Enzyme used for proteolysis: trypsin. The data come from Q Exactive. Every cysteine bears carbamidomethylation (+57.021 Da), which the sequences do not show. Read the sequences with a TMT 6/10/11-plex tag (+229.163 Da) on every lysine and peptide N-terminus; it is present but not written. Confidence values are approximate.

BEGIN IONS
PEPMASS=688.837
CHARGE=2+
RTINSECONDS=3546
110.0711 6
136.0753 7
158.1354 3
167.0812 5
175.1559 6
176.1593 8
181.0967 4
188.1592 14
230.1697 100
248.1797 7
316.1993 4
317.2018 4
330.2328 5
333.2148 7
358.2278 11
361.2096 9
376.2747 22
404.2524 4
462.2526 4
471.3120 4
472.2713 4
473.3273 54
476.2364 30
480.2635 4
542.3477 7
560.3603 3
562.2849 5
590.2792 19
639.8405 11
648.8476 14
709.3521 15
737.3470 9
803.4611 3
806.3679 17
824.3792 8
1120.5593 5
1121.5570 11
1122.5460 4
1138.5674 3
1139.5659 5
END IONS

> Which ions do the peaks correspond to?
- whole tag, 230.1697
- a1, 333.2148
- b1, 361.2096
- y1, 376.2747
- y2, 473.3273
- b2, 476.2364
- y3-H3PO4, 542.3477
- a3, 562.2849
- b3, 590.2792
- a4, 709.3521
- b4, 737.3470
- y5-H3PO4, 803.4611
- b5-H3PO4, 806.3679

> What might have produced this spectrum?
* MDNFS(ph)PK, probability 99%